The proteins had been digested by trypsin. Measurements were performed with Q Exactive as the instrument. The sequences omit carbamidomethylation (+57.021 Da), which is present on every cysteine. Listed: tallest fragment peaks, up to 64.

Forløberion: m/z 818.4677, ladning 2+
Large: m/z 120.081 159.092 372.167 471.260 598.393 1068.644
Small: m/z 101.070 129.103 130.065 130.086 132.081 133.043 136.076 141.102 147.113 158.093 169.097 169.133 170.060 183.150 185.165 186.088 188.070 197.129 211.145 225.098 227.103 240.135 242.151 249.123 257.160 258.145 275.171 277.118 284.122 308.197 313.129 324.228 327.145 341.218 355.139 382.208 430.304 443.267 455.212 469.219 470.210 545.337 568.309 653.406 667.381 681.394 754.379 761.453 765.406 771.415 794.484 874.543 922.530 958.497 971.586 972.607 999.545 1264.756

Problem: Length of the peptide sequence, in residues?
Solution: The peptide has 14 residues.

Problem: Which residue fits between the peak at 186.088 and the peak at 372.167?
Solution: The two peaks differ by 186.079; this matches tryptophan (W), residue mass 186.079.

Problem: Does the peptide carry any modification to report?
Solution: No.

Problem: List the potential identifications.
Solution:
- NAWPVPPLYPLIQK 99%

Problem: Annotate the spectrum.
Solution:
y1	147.113
y2	275.171
y5	598.393
y6	761.453
y7	874.543
y8	971.586
y9	1068.644
y11	1264.756
b2	186.088
b3	372.167
b4	469.219
y1-H2O	129.103
y1-NH3	130.086
y2-H2O	257.160
y2-NH3	258.145
b3-NH3	355.139
a2	158.093
internal PV-CO	169.133
internal PL-CO	183.150
internal PV	197.129
internal PL	211.145
internal IQ	242.151
internal PPL	308.197
internal PLI	324.228
internal PPLY	471.260
internal PPLYP	568.309
internal PVPPLY	667.381
internal PPLYPL	681.394
imm Q	101.070
imm Y	136.076
imm W	159.092